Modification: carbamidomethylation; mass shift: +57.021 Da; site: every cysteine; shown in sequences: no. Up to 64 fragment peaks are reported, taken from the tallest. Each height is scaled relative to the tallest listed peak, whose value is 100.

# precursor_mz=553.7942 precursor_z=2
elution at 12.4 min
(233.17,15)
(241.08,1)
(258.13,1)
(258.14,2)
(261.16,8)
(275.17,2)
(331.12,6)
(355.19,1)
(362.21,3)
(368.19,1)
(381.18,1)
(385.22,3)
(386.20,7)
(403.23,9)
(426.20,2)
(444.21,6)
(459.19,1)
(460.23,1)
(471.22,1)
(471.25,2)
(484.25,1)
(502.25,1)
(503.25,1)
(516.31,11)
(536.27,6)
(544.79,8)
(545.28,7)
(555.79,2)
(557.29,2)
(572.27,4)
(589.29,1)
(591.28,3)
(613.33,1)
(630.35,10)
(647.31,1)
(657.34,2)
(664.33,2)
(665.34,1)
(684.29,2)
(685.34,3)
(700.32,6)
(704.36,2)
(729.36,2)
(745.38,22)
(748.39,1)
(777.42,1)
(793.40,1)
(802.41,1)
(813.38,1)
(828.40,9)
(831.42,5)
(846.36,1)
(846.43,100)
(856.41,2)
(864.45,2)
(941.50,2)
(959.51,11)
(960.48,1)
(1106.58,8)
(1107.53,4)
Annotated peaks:
a2 233.17
y2-NH3 258.14
b2 261.16
y2 275.17
internal TDN 331.12
b3 362.21
y3-H2O 385.22
y3-NH3 386.20
y3 403.23
internal ITDN 444.21
internal DNIQ 471.22
y8-H2O++ 471.25
y4 516.31
p-H2O++ 544.79
p-NH3++ 545.28
b5 591.28
y5-NH3 613.33
y5 630.35
b6 704.36
y6 745.38
y7 846.43
y8-H2O 941.50
y8 959.51
b8 960.48
p 1106.58
Possible sequences:
  FITDNIQQK (confident, 99%)
Formula: C49H79N13O16
Explained intensity: 77%
Backbone bonds with an ion: 8 of 8
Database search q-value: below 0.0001
From protein: Cytidylate kinase (cmk, B2UPF4)
Residues: 201-209
Precursor neutral mass: 1105.574 Da
Residues whose order the peaks leave open: none

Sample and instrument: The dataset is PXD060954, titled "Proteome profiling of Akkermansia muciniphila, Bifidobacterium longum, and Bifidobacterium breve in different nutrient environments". The sample was taken from Akkermansia muciniphila ATCC BAA-835. Sample conditions: strain: ATCC BAA-835; treatment: monoculture; medium: BHI base medium; material: cell pellet; time: 24 h. Cleaved with trypsin. Spectrometer: timsTOF Pro.